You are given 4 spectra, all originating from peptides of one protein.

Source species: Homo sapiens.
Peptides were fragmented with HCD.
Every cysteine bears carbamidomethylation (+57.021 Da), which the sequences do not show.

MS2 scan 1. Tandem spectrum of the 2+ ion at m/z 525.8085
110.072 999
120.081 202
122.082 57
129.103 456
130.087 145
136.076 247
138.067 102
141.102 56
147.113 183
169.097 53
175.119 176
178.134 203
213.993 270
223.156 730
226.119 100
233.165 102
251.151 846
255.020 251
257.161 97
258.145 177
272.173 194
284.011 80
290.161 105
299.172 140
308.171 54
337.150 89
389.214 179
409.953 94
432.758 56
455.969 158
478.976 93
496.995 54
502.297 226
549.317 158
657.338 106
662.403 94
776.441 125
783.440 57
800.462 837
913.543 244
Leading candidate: HLGLQLNQK
Reliability: confident, 99%
Identified fragments: 147.113 is y1; 389.214 is y3; 502.297 is y4; 800.462 is y7; 913.543 is y8; 251.151 is b2; 308.171 is b3; 549.317 is b5; 662.403 is b6; 776.441 is b7; 129.103 is y1-H2O; 130.087 is y1-NH3; 257.161 is y2-H2O; 258.145 is y2-NH3; 783.440 is y7-NH3; 290.161 is b3-H2O; 223.156 is a2; 299.172 is int. GLQ; 110.072 is immonium H

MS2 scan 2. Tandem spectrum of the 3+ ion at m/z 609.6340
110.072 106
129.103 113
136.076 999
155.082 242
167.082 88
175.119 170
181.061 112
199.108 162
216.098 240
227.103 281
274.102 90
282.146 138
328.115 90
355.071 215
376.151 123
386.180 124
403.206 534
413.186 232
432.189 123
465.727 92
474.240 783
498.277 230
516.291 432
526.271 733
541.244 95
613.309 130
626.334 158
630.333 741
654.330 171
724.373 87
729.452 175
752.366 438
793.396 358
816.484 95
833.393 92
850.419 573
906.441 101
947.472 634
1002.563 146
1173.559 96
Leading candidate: GAPPSMLPEPGYNINNR
Reliability: confident, 99%
Identified fragments: 175.119 is y1; 403.206 is y3; 516.291 is y4; 630.333 is y5; 793.396 is y6; 850.419 is y7; 947.472 is y8; 474.240 is y8 2+; 1173.559 is y10; 541.244 is b6; 654.330 is b7; 386.180 is y3-NH3; 498.277 is y4-H2O; 613.309 is y5-NH3; 833.393 is y7-NH3; 465.727 is y8-NH3 2+; 626.334 is a7; 155.082 is int. PG; 199.108 is int. PE-CO; 227.103 is int. PE; 282.146 is int. PPS; 413.186 is int. PPSM; 432.189 is int. PGYN; 526.271 is int. PPSML; 136.076 is immonium Y

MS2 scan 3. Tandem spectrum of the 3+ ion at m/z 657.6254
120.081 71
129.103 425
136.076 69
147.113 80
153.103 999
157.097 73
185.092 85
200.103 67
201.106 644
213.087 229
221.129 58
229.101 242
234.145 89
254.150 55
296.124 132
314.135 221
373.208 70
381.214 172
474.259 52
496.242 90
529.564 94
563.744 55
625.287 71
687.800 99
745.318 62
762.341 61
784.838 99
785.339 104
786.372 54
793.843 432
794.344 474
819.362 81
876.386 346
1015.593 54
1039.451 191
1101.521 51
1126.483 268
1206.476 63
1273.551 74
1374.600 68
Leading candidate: GVPMPDTFSYGGHEDFSK
Reliability: confident, 99%
Identified fragments: 147.113 is y1; 234.145 is y2; 381.214 is y3; 496.242 is y4; 625.287 is y5; 762.341 is y6; 819.362 is y7; 876.386 is y8; 1039.451 is y9; 1126.483 is y10; 563.744 is y10 2+; 1273.551 is y11; 1374.600 is y12; 687.800 is y12 2+; 745.318 is y13 2+; 793.843 is y14 2+; 157.097 is b2; 254.150 is b3; 784.838 is y14-H2O 2+; 129.103 is a2; 185.092 is int. PD-CO; 201.106 is int. PM-CO; 213.087 is int. PD; 229.101 is int. PM; 296.124 is int. PDT-H2O; 314.135 is int. PDT; 120.081 is immonium F; 136.076 is immonium Y; 785.339 is y14-H2O 2+ isotope; 794.344 is y14 2+ isotope

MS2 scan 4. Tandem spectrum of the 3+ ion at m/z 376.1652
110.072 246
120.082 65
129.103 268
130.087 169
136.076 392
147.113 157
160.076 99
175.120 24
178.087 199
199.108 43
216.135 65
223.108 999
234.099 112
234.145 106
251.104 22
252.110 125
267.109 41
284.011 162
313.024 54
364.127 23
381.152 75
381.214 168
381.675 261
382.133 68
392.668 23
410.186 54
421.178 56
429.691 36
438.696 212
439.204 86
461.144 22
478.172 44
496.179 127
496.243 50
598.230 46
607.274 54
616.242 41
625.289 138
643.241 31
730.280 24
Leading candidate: SYGGHEDFSK
Reliability: confident, 99%
Identified fragments: 147.113 is y1; 234.145 is y2; 381.214 is y3; 496.243 is y4; 625.289 is y5; 381.675 is y6 2+; 410.186 is y7 2+; 438.696 is y8 2+; 251.104 is b2; 129.103 is y1-H2O; 130.087 is y1-NH3; 216.135 is y2-H2O; 607.274 is y5-H2O; 429.691 is y8-H2O 2+; 223.108 is a2; 252.110 is int. GGH; 267.109 is int. HE; 381.152 is int. GGHE; 110.072 is immonium H; 120.082 is immonium F; 136.076 is immonium Y

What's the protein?
N-acetylaspartylglutamate synthase A (RIMKLA, Q8IXN7).

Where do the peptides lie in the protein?
HLGLQLNQK (53-61), GVPMPDTFSYGGHEDFSK (122-139), SYGGHEDFSK (130-139), GAPPSMLPEPGYNINNR (367-383).

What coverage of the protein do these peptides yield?
Sequence coverage is 11% (44 of 391 residues).